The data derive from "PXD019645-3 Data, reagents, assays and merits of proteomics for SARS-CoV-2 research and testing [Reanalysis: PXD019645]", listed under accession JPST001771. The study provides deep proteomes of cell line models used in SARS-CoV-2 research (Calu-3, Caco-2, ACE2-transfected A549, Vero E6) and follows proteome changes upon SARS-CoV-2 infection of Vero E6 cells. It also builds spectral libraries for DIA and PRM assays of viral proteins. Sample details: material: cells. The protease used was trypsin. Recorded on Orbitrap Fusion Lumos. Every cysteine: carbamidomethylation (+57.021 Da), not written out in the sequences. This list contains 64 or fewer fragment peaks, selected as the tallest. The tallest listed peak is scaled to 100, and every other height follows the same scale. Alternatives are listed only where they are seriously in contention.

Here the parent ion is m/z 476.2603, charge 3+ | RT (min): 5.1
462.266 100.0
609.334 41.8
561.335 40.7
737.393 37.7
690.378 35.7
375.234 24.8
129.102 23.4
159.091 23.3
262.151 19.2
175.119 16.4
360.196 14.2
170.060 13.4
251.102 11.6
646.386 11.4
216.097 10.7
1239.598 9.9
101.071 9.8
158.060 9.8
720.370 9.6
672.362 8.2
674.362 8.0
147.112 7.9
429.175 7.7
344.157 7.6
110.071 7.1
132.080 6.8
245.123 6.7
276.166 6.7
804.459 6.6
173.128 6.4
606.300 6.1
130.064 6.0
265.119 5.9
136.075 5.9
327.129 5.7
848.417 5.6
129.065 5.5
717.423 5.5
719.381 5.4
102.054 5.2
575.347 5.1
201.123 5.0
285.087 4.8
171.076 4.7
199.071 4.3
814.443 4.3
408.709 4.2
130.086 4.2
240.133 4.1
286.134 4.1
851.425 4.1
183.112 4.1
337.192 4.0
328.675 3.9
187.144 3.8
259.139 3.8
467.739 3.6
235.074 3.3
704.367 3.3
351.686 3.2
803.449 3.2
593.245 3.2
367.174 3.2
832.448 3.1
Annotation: y1 = 175.12, y2 = 262.15, y3 = 375.23, y4 = 462.27, y5 = 561.34, y6 = 690.38, b6 = 737.39, y2-NH3 = 245.12, y6-H2O = 672.36, b2-H2O = 240.13, b5-H2O = 606.30, b6-H2O = 719.38, b6-NH3 = 720.37, b6-H2O 2+ = 360.20, b7-H2O = 848.42, a1 = 102.05, int SL-CO = 173.13, int SL-H2O = 183.11, int SL = 201.12, int HQT = 367.17, imm. Q = 101.07, imm. H = 110.07
Potential peptides:
1) EKHQTLEVSLSR	0.99
Mass error: +1.0 ppm | Share of listed intensity explained: 54%